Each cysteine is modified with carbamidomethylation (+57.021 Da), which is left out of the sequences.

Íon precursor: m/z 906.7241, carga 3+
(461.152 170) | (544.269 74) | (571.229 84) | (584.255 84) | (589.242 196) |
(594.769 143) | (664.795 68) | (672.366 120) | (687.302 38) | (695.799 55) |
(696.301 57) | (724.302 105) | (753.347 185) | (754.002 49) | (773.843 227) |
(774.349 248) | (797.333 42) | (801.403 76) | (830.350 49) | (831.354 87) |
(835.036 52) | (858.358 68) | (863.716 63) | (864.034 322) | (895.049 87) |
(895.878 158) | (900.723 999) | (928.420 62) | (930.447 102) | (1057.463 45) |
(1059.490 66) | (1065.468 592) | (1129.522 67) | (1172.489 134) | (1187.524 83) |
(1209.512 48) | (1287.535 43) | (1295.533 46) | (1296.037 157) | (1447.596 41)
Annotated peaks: 544.269 = y5, 672.366 = y6, 801.403 = y7, 930.447 = y8, 1059.490 = y9, 594.769 = y10(2+), 695.799 = y12(2+), 1447.596 = y13, 724.302 = y13(2+), 773.843 = y14(2+), 831.354 = y15(2+), 895.878 = y16(2+), 1065.468 = y19(2+), 1129.522 = y20(2+), 863.716 = y23(3+), 461.152 = b4, 589.242 = b5, 928.420 = b8, 1057.463 = b9, 1172.489 = b10, 664.795 = b12(2+), 830.350 = b15(2+), 1209.512 = b21(2+), 571.229 = b5-18, 797.333 = b7-18, 900.723 = p-18(3+), 584.255 = internal PEIED, 696.301 = y12(2+) 13C, 774.349 = y14(2+) 13C
Possible identities:
- ESEDKPEIEDVGSDEEEEKKDGD(-18.01)K: 0.60
- ESEDKPEIEDVGSDEEEEKKD(-18.01)GDK: 0.25
- other: 0.15
Species: Homo sapiens
Precursor neutral mass: 2717.150 Da

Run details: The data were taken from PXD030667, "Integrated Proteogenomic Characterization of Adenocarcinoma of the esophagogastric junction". The sample was taken from Homo sapiens. Protease used: trypsin. Spectrometer: autoflex.